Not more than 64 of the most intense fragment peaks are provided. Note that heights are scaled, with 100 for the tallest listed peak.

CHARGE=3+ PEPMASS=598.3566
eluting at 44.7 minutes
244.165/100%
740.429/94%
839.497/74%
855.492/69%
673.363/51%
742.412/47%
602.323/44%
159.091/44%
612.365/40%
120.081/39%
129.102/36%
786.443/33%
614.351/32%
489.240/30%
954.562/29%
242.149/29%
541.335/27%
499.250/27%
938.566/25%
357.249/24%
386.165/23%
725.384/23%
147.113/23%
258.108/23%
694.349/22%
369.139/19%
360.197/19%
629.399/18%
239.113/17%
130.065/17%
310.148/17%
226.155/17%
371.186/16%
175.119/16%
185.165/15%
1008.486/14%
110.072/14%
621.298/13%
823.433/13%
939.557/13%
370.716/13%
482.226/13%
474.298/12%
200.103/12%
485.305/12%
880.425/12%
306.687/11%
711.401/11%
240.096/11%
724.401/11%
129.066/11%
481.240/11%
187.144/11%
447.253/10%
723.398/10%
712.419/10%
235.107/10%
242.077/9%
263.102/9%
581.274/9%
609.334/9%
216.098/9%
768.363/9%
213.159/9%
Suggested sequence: KVLEAAQVVLQEQLPK (prob. 0.99)
Matched intensity: 58%
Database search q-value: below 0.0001
Precursor neutral mass: 1792.048 Da
Identified fragments: y1 (147.113), y2 (244.165), y3 (357.249), y4 (485.305), y5 (614.351), y6 (742.412), y7 (855.492), y8 (954.562), b5 (541.335), b6 (612.365), b6²⁺ (306.687), b7 (740.429), b7²⁺ (370.716), b8 (839.497), b9 (938.566), y1-H2O (129.102), y2-H2O (226.155), y6-H2O (724.401), y6-NH3 (725.384), b7-NH3 (723.398), internal VL-CO (185.165), internal AQ (200.103), internal VL (213.159), internal QE-H2O (240.096), internal LQ (242.149), internal QE (258.108), internal QEQ (386.165), internal LQEQ (499.250)

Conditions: The protease used was trypsin. These are HCD spectra acquired on Q Exactive.